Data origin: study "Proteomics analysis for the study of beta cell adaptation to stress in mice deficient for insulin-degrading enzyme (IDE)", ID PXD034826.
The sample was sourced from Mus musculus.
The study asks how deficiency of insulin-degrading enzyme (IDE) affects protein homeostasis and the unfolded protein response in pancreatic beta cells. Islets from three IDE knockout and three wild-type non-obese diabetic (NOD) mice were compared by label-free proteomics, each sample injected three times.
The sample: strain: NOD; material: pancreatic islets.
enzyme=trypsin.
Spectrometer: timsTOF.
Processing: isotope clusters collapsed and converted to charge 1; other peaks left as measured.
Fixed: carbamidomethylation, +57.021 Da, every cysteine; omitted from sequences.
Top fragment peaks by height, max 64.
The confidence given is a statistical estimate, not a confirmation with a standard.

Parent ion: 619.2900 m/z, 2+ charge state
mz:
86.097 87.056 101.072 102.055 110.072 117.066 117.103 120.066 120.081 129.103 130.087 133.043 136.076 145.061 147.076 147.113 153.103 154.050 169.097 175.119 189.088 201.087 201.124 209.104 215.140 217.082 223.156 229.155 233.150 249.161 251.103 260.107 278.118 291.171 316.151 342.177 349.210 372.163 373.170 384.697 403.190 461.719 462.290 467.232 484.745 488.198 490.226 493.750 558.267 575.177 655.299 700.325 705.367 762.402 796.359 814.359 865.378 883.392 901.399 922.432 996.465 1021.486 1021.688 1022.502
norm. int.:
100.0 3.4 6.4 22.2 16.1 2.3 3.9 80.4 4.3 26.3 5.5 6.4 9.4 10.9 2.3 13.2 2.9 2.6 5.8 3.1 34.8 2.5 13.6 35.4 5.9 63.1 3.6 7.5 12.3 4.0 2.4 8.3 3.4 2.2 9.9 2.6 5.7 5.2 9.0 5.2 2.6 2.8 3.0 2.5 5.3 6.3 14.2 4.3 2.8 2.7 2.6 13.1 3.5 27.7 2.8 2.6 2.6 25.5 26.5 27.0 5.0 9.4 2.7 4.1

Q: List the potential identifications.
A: SEVCGQDITTK
Posterior probability: 99%

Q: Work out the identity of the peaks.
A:
* 86.097 = L/I immonium
* 101.072 = Q immonium
* 102.055 = E immonium
* 129.103 = y1-18
* 130.087 = y1-17
* 133.043 = C(cam) immonium
* 147.113 = y1
* 189.088 = a2
* 217.082 = b2
* 316.151 = b3
* 349.210 = y3
* 461.719 = y8^2+
* 462.290 = y4
* 762.402 = y7
* 922.432 = y8

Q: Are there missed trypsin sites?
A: No.

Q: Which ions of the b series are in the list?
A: b2 and b3.

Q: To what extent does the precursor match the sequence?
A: Compared with the calculated m/z (619.2901), the error amounts to -0.1 ppm.

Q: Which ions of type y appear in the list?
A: y1, y3, y4, y7 and y8.